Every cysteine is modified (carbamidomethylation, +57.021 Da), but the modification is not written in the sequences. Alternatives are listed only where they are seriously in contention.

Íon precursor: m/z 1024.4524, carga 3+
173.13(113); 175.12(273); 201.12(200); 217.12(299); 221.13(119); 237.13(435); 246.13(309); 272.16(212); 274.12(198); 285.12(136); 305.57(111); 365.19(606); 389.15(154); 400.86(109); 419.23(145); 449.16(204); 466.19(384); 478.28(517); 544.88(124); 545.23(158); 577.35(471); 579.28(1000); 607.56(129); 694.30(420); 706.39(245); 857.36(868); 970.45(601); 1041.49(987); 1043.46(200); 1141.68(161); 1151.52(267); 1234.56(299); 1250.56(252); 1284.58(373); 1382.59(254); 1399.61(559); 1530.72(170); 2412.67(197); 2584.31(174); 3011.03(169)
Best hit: VHQLVENSDETFCIDNEALYDICMR (confidence 99%)
Chemical formula: C129H199N35O46S3 | Monoisotopic mass: 3070.3471 Da | Bond coverage: 15 of 24 | Precursor neutral mass: 3070.335 Da | Order not fixed by the main ion series: V1-H2, N7-E10, T11-I14, N16-E17, C23-M24
Marked peaks: 175.12 is y1+ | 237.13 is b2+ | 246.13 is int CI-CO | 274.12 is int CI | 365.19 is b3+ | 389.15 is int CID | 449.16 is y3-NH3+ | 466.19 is y3+ | 478.28 is b4+ | 577.35 is b5+ | 579.28 is y4+ | 694.30 is y5+ | 706.39 is b6+ | 857.36 is y6+ | 970.45 is y7+ | 1041.49 is y8+ | 1151.52 is b10+ | 1234.56 is b11-H2O+ | 1284.58 is y10+ | 1382.59 is y11-NH3+ | 1399.61 is y11+

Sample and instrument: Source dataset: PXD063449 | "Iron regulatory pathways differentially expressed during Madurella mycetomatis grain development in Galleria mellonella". The sample comes from Madurella mycetomatis. Experimental condition: strain: MM55; material: mycelia; treatment: iron limitation; time: 7 days; medium: iron-deplete yeast nitrogen base with glucose and glutamine, pH 6.5; extract: SDS lysate, FASP tryptic digest. The peptides result from digestion with trypsin. Fragmentation: HCD; instrument: Q Exactive.